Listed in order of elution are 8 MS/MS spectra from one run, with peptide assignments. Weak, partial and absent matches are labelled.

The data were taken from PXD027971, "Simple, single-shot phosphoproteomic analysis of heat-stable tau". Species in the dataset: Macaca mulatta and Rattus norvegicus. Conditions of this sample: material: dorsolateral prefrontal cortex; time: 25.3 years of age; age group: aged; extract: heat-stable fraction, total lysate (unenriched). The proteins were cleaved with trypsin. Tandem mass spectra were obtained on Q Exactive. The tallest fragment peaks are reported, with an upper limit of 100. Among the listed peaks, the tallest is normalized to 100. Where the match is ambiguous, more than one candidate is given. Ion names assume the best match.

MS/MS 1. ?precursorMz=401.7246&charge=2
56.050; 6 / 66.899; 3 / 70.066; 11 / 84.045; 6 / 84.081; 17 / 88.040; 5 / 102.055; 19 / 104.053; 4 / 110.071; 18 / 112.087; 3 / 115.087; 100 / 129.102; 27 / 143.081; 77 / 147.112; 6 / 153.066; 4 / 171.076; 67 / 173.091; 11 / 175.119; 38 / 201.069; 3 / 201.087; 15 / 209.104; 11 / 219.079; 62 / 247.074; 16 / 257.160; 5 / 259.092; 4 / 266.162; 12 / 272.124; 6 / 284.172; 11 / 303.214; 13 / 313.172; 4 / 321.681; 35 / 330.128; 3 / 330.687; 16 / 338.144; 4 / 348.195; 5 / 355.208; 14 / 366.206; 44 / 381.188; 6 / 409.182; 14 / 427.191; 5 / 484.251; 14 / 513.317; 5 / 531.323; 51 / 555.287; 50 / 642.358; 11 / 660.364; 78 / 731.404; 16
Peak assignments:
- y1 +R, 175.119
- y2 +K, 303.214
- y4 +EV, 531.323
- y5 +E, 660.364
- y5^2, 330.687
- y6 +A, 731.404
- y6^2, 366.206
- b2 +AA, 143.081
- b3 +E, 272.124
- y4-H2O, 513.317
- y4-H2O^2, 257.160
- y5-H2O, 642.358
- y5-H2O^2, 321.681
- a2, 115.087
- int. AE-CO, 173.091
- int. AE, 201.087
- int. EE, 259.092
- int. AEE, 330.128
- imm(E-H2O), 84.045
- imm(K-NH3), 84.081
- imm(E), 102.055
- imm(R-NH3), 112.087
Call: AAEEVKR (likely, 70%)

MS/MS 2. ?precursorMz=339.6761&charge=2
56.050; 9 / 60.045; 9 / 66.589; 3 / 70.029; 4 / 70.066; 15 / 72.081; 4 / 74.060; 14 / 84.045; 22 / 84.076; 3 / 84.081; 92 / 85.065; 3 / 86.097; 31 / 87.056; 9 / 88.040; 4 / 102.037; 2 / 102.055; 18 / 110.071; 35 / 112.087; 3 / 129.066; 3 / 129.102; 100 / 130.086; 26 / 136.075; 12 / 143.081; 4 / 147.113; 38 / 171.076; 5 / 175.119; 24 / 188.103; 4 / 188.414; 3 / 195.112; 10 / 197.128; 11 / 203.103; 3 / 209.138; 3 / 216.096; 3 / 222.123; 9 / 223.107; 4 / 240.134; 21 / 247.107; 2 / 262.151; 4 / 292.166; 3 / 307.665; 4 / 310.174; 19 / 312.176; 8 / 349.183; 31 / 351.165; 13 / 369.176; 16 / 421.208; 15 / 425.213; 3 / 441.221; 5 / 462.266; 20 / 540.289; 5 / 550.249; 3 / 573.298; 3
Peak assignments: no assignments
Call: none found

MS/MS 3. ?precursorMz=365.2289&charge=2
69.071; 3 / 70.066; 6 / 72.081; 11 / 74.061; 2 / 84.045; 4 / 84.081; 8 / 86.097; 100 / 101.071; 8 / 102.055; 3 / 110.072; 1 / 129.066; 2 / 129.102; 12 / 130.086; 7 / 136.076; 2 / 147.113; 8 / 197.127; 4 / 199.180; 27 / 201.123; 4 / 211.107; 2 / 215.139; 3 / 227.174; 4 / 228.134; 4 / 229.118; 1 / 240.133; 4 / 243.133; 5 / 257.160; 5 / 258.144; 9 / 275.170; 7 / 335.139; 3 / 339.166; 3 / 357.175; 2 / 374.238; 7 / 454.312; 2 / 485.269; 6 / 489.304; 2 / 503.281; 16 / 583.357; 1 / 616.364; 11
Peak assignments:
- y1 +K, 147.113
- y5, 503.281
- y6 +L, 616.364
- b2 +LL, 227.174
- y1-H2O, 129.102
- y1-NH3, 130.086
- y5-H2O, 485.269
- a2, 199.180
- int. GA-CO, 101.071
- int. GA, 129.066
- int. LD-CO, 201.123
- int. LD, 229.118
- int. LDGA, 357.175
- imm(K-NH3), 84.081
- imm(L/I), 86.097
Call: LLDGALK (unlikely, 25%)

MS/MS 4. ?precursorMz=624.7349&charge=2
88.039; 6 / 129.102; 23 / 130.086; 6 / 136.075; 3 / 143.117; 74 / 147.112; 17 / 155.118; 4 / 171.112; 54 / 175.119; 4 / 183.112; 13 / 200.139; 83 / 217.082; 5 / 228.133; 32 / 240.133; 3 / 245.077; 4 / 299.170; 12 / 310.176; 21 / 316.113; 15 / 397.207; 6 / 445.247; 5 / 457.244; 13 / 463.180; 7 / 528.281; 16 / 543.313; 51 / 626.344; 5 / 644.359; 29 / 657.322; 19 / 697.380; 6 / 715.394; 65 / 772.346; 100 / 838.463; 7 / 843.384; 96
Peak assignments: no assignments
Call: not identified

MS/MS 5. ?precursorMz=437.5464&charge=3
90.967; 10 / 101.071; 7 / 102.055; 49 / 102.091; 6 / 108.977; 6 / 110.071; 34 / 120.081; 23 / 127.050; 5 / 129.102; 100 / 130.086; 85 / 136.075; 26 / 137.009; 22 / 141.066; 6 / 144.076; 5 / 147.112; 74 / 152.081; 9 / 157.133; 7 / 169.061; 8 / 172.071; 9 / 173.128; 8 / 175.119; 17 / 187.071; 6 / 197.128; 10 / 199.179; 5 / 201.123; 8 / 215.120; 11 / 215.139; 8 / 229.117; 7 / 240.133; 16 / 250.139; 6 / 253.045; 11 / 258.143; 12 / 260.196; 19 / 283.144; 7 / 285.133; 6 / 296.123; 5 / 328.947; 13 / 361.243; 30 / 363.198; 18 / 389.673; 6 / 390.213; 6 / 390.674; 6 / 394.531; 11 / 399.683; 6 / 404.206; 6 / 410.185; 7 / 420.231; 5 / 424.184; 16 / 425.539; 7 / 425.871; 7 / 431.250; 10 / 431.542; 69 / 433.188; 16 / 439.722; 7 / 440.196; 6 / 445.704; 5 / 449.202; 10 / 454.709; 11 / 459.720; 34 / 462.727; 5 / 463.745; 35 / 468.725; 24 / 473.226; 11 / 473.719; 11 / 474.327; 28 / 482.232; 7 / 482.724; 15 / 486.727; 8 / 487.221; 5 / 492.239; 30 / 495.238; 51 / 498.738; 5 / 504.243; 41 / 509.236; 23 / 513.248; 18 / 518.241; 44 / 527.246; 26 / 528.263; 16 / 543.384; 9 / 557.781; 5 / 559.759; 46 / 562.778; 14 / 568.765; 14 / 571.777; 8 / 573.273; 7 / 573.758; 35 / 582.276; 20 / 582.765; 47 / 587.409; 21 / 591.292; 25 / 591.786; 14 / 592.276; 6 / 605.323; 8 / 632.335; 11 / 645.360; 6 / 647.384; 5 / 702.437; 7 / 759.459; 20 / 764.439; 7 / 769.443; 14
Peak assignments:
- y1 +R, 175.119
- y4 +EAE, 504.243
- y5 +K, 632.335
- y7^2 +YE, 462.727
- y8^2 +E, 527.246
- b6^2, 404.206
- b7^2 +E, 468.725
- b9^2 +AE, 568.765
- y4-NH3, 487.221
- y8-H2O^2, 518.241
- b7-H2O^2, 459.720
- b8-H2O^2, 495.238
- b9-H2O^2, 559.759
- precursor-H2O^3, 431.542
- imm(E), 102.055
- imm(Y), 136.075
Call: TREYEKEAER (unlikely, 25%)

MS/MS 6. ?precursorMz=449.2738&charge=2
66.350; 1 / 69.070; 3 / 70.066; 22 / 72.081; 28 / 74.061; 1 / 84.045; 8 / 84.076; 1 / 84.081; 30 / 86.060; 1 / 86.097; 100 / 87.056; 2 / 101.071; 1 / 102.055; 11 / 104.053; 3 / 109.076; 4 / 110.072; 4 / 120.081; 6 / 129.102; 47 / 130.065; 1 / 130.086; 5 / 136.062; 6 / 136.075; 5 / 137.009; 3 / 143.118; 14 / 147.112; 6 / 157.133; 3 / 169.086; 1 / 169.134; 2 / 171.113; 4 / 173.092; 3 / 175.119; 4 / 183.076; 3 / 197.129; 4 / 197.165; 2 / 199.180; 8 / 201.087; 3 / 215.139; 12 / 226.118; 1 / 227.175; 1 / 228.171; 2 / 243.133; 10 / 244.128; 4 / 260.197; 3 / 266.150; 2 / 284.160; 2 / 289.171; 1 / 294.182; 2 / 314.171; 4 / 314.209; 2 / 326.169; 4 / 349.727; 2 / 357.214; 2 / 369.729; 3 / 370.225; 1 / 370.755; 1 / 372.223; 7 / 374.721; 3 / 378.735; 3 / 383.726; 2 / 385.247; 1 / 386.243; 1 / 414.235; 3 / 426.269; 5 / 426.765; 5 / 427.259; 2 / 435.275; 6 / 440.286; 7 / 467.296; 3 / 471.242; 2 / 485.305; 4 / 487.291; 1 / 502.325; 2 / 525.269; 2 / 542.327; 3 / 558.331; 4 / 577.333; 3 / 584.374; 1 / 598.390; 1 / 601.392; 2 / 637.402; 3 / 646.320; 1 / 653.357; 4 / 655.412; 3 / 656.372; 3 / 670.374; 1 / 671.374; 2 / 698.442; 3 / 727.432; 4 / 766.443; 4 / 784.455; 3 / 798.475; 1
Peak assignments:
- y1 +K, 147.112
- y2 +L, 260.197
- y4 +EL, 502.325
- y7 +APG, 727.432
- y8 +G, 784.455
- b2 +LG, 171.113
- b6, 525.269
- y1-H2O, 129.102
- y1-NH3, 130.086
- y4-NH3, 485.305
- y5-NH3, 542.327
- y8-H2O, 766.443
- y8-H2O^2, 383.726
- a2, 143.118
- int. GAP, 226.118
- imm(P), 70.066
- imm(E-H2O), 84.045
- imm(K-NH3), 84.081
- imm(L/I), 86.097
- imm(E), 102.055
Call: LGAPGELLK (likely, 70%)

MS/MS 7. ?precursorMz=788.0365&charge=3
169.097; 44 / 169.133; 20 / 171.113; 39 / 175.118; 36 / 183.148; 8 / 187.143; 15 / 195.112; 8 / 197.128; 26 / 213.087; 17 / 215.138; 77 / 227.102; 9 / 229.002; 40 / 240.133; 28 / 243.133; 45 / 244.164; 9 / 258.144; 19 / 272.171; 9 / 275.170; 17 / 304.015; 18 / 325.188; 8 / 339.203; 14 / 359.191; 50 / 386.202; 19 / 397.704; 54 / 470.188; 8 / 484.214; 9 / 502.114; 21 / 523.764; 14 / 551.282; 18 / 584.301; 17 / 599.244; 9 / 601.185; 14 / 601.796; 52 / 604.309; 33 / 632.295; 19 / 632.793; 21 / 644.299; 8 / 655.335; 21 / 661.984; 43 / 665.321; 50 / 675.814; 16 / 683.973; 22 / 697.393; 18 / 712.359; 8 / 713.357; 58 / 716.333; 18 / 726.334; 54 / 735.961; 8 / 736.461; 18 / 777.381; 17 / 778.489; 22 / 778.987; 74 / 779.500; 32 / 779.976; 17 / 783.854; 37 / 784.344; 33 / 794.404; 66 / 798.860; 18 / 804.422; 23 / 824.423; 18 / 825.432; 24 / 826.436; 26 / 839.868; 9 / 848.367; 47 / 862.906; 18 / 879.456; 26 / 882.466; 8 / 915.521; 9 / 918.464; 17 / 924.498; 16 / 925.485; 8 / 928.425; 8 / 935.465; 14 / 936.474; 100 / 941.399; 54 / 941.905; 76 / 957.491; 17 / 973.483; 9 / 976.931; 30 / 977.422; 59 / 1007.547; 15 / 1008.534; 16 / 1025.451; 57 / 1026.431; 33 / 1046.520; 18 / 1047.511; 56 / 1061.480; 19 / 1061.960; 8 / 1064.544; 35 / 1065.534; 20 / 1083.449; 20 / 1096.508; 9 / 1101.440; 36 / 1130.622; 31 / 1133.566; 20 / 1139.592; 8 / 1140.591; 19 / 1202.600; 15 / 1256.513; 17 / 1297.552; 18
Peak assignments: no assignments
Call: no confident match

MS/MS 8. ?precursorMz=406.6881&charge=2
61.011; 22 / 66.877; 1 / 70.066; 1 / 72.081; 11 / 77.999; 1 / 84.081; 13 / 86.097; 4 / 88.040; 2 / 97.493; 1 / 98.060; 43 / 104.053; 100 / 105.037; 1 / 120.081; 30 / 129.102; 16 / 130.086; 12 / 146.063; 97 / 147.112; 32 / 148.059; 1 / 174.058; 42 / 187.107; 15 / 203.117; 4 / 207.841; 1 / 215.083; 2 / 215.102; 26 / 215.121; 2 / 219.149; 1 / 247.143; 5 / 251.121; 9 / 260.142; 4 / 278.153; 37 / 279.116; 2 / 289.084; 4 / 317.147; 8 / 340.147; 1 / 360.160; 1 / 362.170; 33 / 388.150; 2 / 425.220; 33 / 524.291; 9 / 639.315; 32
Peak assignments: no assignments
Call: unassigned